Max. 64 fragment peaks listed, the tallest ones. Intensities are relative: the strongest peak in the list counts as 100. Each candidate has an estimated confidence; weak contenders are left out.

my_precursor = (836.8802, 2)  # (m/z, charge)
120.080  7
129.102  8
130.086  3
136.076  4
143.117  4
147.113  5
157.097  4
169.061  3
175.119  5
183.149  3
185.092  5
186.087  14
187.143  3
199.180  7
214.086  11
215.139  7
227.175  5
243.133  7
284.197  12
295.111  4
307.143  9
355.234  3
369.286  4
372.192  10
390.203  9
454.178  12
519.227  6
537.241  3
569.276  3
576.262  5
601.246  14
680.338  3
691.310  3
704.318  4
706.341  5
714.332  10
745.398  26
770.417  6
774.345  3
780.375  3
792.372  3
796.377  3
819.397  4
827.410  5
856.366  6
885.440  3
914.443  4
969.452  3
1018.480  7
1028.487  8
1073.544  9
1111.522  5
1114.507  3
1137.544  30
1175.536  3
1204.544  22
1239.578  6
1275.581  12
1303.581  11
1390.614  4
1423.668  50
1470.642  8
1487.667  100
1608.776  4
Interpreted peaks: 120.080 -> immonium F; 129.102 -> y1-H2O; 130.086 -> y1-NH3; 147.113 -> y1; 169.061 -> b2-NH3; 186.087 -> b2; 307.143 -> y2; 454.178 -> y3; 601.246 -> y4; 714.332 -> y5; 827.410 -> y6; 914.443 -> y7; 1028.487 -> y8; 1111.522 -> y9-CH4SO; 1239.578 -> y11-CH4SO; 1303.581 -> y11; 1390.614 -> y12; 1423.668 -> y13-CH4SO; 1470.642 -> y13-NH3; 1487.667 -> y13
First choice: ANPSGAM(+15.99)NSLLFM(+15.99)C(+57.02)K
Probability: 99%
Modified residues: oxidation on M7, oxidation on M13 and carbamidomethylation on C14
Molecular formula: C69H113N19O23S3
Calculated monoisotopic mass: 1671.7419 Da
Backbone bonds with an ion: 11 of 14
Measured neutral mass: 1671.746 Da
Order taken from the database: A1-N2, G5-M7

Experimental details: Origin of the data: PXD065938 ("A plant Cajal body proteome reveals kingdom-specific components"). Organism: Nicotiana benthamiana. Recorded for this sample: material: leaf nuclear fractions and isolated Cajal bodies; extract: fluorescence-activated sorted nuclei and particles, crosslink reversed; method: label-free, Orbitrap Exploris 480, top20 HCD; pooled peak list. The proteins underwent trypsin digestion. Fragment m/z values are singly charged equivalents where a charge could be assigned, and as recorded otherwise.